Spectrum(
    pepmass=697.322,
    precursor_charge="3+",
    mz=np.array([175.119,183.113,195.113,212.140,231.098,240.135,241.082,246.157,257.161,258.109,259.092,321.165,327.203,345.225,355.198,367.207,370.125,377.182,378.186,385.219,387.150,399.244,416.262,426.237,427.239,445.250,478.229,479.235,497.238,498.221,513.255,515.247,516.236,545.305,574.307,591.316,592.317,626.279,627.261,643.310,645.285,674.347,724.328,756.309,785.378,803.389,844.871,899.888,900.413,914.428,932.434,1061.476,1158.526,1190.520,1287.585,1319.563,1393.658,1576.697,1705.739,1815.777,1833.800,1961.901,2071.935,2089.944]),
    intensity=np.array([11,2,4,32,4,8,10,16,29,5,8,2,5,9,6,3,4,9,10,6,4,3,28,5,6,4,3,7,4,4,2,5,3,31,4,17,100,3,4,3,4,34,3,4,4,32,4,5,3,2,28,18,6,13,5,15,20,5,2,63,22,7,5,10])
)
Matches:
1. [Carbamidomethyl]-AKQEEKEEEEEEEAVAR	0.85
Molecular formula: C84H136N24O38 | Bonds covered: 16 of 16 | Residues whose order the peaks leave open: none
Matched peaks: y15-H2O 1815.78, y6 674.35, y7 803.39, y5 545.31, b2 257.16, y4 416.26, y8 932.43, y15 1833.80, y9 1061.48, y2 246.16, y11 1319.56, y10 1190.52, y1 175.12, EE-H2O internal 241.08, precursor 2089.94, y3 345.23, EE internal 259.09, b2-NH3 240.14, y16 1961.90, b9 1158.53, b3 385.22, b8(2+) 515.25, QE internal 258.11, y13 1576.70, EE-CO internal 231.10, b4-NH3 497.24, QEE internal 387.15, y7-H2O 785.38, y12(2+) 724.33, b5 643.31, b5-NH3 626.28, b3-H2O 367.21, y14 1705.74, y8-H2O 914.43

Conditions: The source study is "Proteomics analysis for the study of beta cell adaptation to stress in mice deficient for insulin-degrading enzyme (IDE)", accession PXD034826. The sample material stems from Mus musculus. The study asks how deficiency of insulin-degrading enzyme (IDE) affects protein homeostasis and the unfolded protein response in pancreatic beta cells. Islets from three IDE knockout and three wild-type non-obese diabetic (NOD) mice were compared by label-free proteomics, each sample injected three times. Experimental condition: strain: NOD; material: pancreatic islets. Peptides were generated by digestion with trypsin. The spectra were recorded on timsTOF. Note that fragments of known charge are reported as if singly charged.